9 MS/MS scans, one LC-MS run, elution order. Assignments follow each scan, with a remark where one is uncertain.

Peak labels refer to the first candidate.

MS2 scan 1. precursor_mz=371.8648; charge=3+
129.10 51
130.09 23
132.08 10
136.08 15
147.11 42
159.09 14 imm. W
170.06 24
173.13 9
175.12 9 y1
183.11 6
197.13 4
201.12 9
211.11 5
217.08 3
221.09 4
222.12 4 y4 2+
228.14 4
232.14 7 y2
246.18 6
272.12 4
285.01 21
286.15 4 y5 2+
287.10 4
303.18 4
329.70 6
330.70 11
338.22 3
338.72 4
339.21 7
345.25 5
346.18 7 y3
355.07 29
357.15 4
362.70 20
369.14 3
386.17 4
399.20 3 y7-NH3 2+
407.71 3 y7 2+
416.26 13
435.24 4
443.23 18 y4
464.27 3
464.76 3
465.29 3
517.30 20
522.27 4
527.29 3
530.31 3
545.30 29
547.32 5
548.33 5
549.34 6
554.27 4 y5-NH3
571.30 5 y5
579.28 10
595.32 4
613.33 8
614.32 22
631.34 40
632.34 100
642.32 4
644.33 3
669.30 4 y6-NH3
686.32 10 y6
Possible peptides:
#1 WLKDQPNGR, probable, 90%
Calculated monoisotopic mass: 1112.5727 Da
Precursor mass error: -0.1 ppm
Intensity explained: 13%
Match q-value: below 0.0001
Order not shown by the fragments: W1-L2

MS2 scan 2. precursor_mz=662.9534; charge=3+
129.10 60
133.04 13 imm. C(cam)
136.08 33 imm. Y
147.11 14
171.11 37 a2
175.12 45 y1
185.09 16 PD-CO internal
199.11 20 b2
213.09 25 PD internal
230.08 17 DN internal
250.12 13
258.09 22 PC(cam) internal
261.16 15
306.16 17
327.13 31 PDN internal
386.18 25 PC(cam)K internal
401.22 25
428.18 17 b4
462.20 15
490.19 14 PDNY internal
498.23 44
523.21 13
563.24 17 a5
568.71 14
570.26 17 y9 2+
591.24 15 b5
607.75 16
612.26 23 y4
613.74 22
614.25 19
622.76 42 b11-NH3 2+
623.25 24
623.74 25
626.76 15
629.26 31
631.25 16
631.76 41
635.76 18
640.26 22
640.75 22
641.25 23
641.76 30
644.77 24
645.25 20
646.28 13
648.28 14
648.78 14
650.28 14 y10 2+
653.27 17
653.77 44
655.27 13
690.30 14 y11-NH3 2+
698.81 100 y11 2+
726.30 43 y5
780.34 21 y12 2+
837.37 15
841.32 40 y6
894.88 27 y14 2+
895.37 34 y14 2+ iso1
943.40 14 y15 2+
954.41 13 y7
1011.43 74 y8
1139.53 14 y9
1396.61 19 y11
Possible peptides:
#1 TPDNYPC(cam)KGLDNNYC(cam)R, confident, 99%
Calculated monoisotopic mass: 1985.8360 Da
Precursor mass error: +1.2 ppm
Intensity explained: 54%
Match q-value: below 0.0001
Order not shown by the fragments: D3-N4, N13-C15

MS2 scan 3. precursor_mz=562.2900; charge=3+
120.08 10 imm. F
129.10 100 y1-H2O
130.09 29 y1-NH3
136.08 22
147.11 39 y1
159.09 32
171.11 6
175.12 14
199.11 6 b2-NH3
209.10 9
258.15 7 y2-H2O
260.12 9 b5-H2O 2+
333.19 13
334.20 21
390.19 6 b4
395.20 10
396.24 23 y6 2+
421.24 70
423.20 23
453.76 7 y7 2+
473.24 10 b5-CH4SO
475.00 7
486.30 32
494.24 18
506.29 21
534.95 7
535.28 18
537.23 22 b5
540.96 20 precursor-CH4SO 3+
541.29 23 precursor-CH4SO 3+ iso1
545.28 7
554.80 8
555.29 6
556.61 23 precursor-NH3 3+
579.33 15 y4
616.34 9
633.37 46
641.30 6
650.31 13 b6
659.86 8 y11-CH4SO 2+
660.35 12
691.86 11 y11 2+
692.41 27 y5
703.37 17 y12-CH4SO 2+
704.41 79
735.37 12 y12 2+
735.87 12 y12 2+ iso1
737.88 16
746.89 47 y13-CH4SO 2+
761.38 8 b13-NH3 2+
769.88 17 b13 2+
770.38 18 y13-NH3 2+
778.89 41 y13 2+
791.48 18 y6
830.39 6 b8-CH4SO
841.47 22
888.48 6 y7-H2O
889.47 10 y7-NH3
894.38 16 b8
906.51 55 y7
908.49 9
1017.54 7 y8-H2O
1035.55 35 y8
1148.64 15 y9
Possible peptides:
#1 KSSSM(ox)LEDVLRFEK, confident, 99%
Calculated monoisotopic mass: 1683.8502 Da
Precursor mass error: -1.2 ppm
Intensity explained: 58%
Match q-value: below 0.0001
Order not shown by the fragments: R11-E13

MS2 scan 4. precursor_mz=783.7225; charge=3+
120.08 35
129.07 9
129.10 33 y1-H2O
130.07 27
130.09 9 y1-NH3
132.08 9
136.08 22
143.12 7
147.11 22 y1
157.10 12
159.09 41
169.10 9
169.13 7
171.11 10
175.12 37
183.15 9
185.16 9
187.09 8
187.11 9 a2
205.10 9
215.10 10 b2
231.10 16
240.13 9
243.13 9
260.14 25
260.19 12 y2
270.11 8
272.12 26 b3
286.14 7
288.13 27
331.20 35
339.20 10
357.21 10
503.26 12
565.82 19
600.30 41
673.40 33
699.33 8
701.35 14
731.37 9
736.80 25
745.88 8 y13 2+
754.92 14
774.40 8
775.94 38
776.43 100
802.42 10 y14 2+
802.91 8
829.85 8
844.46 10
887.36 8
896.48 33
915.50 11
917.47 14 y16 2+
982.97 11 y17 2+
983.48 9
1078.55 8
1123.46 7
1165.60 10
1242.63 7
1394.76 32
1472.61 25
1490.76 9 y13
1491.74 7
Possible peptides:
#1 VDGLMTEIDDTDDNNTKLVLK, probable, 90%
Calculated monoisotopic mass: 2348.1417 Da
Precursor mass error: +1.7 ppm
Intensity explained: 16%
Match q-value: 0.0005
Order not shown by the fragments: V1-D2, T6-E7, D9-V19

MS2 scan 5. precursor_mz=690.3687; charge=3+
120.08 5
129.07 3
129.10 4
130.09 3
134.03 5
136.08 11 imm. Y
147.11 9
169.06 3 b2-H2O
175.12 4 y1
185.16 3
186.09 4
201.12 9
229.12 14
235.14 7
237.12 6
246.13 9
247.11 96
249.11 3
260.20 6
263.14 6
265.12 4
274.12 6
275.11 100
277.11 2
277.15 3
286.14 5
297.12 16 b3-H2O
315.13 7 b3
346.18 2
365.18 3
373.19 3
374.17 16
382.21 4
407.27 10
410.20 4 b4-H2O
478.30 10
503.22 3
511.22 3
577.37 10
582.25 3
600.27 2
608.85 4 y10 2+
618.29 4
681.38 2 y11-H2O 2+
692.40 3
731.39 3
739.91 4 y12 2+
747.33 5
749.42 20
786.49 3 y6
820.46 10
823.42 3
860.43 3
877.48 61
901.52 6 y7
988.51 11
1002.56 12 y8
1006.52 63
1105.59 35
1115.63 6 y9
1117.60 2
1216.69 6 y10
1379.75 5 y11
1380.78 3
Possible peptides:
#1 EGQIYVYTLTDEIQLKR, probable, 90%
Calculated monoisotopic mass: 2068.0841 Da
Precursor mass error: +0.1 ppm
Intensity explained: 13%
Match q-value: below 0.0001
Order not shown by the fragments: E1-Q3, I4-Y5, E12-K16

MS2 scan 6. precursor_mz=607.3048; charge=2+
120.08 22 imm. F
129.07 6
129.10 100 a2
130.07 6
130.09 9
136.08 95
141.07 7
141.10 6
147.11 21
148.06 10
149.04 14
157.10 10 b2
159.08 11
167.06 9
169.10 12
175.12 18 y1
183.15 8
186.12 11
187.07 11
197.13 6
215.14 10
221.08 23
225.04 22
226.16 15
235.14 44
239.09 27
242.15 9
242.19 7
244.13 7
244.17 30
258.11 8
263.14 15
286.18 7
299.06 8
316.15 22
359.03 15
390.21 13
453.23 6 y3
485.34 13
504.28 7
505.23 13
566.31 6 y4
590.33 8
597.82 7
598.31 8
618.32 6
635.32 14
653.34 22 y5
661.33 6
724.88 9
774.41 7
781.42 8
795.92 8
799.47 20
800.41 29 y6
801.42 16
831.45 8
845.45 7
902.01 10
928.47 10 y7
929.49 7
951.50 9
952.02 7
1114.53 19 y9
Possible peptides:
#1 VGEQFSLMFR, confident, 99%
Calculated monoisotopic mass: 1212.5961 Da
Precursor mass error: -0.9 ppm
Intensity explained: 25%
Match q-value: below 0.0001
Order not shown by the fragments: M8-F9

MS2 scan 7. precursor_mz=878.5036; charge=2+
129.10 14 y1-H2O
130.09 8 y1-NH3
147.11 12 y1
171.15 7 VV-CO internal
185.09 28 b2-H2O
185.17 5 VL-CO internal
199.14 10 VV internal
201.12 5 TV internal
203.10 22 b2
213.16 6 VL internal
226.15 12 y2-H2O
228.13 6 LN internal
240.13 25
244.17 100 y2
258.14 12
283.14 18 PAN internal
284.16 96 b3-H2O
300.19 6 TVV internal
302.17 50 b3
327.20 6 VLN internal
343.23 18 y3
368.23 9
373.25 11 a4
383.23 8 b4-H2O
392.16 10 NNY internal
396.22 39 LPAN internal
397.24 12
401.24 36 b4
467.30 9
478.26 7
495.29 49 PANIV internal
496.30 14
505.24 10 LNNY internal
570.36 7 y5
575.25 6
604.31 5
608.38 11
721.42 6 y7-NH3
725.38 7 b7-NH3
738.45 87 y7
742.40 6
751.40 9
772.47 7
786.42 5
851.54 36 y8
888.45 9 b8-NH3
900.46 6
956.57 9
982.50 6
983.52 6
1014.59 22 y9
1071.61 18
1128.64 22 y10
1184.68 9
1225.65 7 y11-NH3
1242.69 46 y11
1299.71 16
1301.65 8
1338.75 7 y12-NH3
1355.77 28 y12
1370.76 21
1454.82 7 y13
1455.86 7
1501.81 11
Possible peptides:
#1 TTVVLNNYLPANIVPK, confident, 99%
Calculated monoisotopic mass: 1754.9931 Da
Precursor mass error: -0.2 ppm
Intensity explained: 78%
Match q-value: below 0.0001
Order not shown by the fragments: P10-A11, N12-I13

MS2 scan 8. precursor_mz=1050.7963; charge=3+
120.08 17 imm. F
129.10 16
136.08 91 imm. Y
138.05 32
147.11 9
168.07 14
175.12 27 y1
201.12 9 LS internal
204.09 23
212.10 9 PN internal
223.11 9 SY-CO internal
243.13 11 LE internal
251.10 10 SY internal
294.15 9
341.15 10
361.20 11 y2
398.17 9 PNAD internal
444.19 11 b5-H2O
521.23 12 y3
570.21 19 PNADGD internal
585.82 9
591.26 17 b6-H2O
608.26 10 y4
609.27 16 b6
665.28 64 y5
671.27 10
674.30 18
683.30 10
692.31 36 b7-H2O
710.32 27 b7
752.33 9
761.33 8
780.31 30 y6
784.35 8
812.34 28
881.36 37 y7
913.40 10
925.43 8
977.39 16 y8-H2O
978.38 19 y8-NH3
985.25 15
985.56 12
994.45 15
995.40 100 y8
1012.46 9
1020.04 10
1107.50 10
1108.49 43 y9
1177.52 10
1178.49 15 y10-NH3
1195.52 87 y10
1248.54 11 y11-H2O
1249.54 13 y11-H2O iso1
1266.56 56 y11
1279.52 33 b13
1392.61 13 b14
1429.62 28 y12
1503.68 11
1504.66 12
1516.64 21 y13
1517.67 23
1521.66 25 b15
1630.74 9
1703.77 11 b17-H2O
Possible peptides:
#1 MGTATFTPNADGDLELSYASLNTDGSC(cam)WR, confident, 99%
Calculated monoisotopic mass: 3149.3706 Da
Precursor mass error: -1.1 ppm
Intensity explained: 73%
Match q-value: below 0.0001
Order not shown by the fragments: M1-F6, P8-D13

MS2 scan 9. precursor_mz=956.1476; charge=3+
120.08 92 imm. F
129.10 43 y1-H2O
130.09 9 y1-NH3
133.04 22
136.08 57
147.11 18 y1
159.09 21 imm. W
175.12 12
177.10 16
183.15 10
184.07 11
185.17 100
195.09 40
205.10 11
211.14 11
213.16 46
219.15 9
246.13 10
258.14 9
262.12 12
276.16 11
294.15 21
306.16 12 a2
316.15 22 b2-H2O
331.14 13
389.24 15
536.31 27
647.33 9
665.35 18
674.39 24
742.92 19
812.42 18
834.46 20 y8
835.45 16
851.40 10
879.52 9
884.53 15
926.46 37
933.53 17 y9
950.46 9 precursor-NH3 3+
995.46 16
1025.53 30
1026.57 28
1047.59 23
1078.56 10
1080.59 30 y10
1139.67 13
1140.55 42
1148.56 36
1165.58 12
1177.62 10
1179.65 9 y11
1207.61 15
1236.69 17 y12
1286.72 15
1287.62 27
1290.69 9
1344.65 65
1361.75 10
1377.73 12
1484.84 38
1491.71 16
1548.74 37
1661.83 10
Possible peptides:
#1 WFEVSPHEAGFTELGVFVETSLLGSK, possible, 60%

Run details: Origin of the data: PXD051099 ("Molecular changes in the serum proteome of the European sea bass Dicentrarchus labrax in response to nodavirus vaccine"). The sample under study is from Dicentrarchus labrax. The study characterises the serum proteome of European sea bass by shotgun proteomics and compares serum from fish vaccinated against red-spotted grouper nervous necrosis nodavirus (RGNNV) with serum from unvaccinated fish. Sample conditions: material: blood serum. Digestion: trypsin. MS/MS acquired on Orbitrap Exploris 480.